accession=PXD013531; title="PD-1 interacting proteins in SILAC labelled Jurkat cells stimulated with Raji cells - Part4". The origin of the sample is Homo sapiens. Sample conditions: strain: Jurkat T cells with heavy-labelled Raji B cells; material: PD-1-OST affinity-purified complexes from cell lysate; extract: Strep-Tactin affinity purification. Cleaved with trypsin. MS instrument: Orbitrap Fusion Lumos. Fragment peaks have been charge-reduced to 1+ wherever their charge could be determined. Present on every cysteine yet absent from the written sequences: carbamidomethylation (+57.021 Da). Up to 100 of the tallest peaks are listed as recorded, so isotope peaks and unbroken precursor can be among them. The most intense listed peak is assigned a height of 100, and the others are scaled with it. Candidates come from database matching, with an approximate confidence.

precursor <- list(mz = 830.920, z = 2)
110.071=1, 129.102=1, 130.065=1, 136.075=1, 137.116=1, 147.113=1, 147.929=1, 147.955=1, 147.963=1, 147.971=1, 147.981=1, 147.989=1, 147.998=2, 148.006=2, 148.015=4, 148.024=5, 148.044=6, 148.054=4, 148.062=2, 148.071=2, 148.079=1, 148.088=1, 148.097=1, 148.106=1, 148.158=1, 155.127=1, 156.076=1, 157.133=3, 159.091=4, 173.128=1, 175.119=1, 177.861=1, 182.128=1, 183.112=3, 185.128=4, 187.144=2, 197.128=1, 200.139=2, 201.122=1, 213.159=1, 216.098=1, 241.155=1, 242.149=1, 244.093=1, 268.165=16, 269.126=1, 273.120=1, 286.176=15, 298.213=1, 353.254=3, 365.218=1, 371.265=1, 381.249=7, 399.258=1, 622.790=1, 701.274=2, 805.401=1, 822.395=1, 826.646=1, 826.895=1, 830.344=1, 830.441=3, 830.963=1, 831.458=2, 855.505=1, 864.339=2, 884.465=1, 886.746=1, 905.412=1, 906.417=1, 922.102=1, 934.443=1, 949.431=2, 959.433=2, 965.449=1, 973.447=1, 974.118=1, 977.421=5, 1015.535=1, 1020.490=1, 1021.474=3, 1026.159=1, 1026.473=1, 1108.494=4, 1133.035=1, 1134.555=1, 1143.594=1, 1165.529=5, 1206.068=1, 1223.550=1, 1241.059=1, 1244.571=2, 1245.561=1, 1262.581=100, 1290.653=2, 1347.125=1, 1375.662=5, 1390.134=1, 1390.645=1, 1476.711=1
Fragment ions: 155.127 = y(1) | 805.401 = y(6) | 934.443 = y(7) | 1021.474 = y(8) | 1108.494 = y(9) | 1165.529 = y(10) | 1476.711 = y(13) | 185.128 = b(2) | 286.176 = b(3) | 399.258 = b(4) | 1262.581 = b(12) | 1375.662 = b(13) | 137.116 = y(1)-H2O | 622.790 = y(11)-H2O(2+) | 268.165 = b(3)-H2O | 381.249 = b(4)-H2O | 1244.571 = b(12)-H2O | 157.133 = a(2) | 371.265 = a(4) | 822.395 = prec-NH3(2+) | 216.098 = EN-CO internal | 244.093 = EN internal | 136.075 = Y immonium
Top candidate: ALTLPGSSENEYIMK(+8.01)
Estimated confidence: confident
Lower-ranked matches: none close
Protein: Exportin-2 (CSE1L, P55060)
Precursor neutral mass: 1659.825 Da
Order not shown by the fragments: A1-L2, N10-Y12